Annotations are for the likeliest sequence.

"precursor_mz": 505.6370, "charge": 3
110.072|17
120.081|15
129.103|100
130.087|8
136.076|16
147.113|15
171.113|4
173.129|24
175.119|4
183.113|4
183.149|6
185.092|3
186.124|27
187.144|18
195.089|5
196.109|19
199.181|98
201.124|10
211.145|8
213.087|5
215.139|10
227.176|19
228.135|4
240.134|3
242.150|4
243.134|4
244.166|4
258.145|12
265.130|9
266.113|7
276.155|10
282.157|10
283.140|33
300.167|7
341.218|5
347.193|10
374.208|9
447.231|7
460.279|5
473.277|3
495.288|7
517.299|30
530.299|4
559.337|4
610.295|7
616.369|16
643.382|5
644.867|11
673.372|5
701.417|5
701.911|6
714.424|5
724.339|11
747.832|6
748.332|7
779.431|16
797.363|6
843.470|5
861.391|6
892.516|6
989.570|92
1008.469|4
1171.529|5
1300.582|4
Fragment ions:
ion	m/z
y1-H2O	129.103
y1-NH3	130.087
immonium Y	136.076
y1	147.113
int(GL)	171.113
int(PL-CO)	183.149
int(GK)	186.124
a2	199.181
int(PL)	211.145
b2	227.176
int(IN)	228.135
int(GLA)	242.150
y2-H2O	258.145
y2	276.155
int(NGK)	300.167
b3	341.218
y3	347.193
int(PLY)	374.208
y4	460.279
int(PLYV)	473.277
y9²⁺	495.288
y5	517.299
int(PLYVG)	530.299
y10²⁺	559.337
y6	616.369
int(PLYVGL)	643.382
y12²⁺	644.867
y13²⁺	701.417
y7	779.431
y8	892.516
y9	989.570
Call: IINGKPLYVGLAEK (firm)
Formula: C71H119N17O19
Matched intensity: 66%
Backbone bonds with an ion: 13 of 13
From protein: Polyadenylate-binding protein (PF3D7_1224300, Q8I5H4)
Protein positions: 514-527
Taxon: Plasmodium falciparum

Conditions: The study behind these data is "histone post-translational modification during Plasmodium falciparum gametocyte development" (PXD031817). Derived from Plasmodium falciparum 3D7. Experimental condition: strain: 3D7; material: gametocytes; extract: acid-extracted histones, in-gel digest. The protease here was trypsin. The instrument used was Q Exactive Plus.